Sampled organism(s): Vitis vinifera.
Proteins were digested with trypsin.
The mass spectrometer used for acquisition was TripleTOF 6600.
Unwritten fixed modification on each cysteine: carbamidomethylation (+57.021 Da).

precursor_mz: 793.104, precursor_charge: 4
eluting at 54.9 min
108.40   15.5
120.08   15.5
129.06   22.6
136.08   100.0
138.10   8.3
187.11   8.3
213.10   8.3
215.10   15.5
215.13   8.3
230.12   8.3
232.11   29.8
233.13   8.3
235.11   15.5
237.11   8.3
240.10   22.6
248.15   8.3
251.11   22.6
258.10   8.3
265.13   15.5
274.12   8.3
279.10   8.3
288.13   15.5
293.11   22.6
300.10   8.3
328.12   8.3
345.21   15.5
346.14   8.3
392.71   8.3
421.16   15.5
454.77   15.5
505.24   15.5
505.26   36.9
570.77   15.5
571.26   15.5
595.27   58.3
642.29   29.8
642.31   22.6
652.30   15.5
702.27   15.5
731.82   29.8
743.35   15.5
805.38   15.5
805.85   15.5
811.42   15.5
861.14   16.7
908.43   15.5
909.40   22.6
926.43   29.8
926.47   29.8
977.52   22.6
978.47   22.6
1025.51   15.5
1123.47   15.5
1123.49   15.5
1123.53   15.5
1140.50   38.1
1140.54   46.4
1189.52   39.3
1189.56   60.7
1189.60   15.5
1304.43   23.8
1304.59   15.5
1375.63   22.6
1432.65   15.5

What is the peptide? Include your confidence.
QFHLDGIDVDYEQFSADPDSFTHCIGR, 99%

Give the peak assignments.
120.08 [Imm-F] | 136.08 [Imm-Y] | 187.11 [internal DV-CO] | 215.10 [internal DV] | 235.11 [internal FS] | 248.15 [a(2)] | 251.11 [internal DY-CO] | 274.12 [internal CI] | 279.10 [internal DY] | 293.11 [internal YE] | 328.12 [internal DPD] | 345.21 [y(3)] | 505.26 [y(4)] | 570.77 [b(10)(2+)] | 571.26 [b(10)(2+) M+1] | 595.27 [y(10)(2+)] | 642.31 [y(5)] | 652.30 [b(11)(2+)] | 731.82 [y(13)(2+)] | 743.35 [y(6)] | 805.38 [y(14)(2+)] | 811.42 [b(7)] | 908.43 [b(8)-H2O] | 909.40 [b(8)-NH3] | 926.43 [b(8)] | 1025.51 [b(9)] | 1123.49 [b(10)-NH3] | 1140.50 [b(20)(2+)] | 1140.54 [b(10)] | 1189.56 [y(10)] | 1304.59 [y(11)] | 1375.63 [y(12)] | 1432.65 [b(12)]

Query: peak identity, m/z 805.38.
It is y(14)(2+) at m/z 805.38: the last 14 residues (FSADPDSFTHCIGR), charge 2+.

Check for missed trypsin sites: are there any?
No.